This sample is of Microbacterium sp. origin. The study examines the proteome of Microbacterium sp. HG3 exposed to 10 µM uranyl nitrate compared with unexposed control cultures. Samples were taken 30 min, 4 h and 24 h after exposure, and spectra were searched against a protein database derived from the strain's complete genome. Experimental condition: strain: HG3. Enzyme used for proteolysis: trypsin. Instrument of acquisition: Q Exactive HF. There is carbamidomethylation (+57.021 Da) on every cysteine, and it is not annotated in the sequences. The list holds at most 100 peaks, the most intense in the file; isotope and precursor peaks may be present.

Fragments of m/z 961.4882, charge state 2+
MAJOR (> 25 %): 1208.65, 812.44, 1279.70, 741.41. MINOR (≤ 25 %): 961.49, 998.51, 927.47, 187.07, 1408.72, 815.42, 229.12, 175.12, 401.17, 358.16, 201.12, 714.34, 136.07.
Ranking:
* GEVDLEAPLADAPPMGLAR, high, 99%
Modifications: none
Error: +0.2 ppm
Matched intensity: 96%
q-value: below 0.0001
Source protein: Alpha-ketoacid dehydrogenase subunit beta (NMQ05_09280, A0ACD4B147)
Location: 181-199
Observed mass: 1920.962 Da
Residues the ladder does not order: G1-E2, V3-D4, P8-L9, P13-A18
Matched peaks: y1 175.12 | b2 187.07 | internal EV-CO 201.12 | internal EV 229.12 | internal DLE 358.16 | b4 401.17 | b7 714.34 | y7 741.41 | y8 812.44 | y9 927.47 | parent²⁺ 961.49 | y10 998.51 | y12 1208.65 | y13 1279.70 | y14 1408.72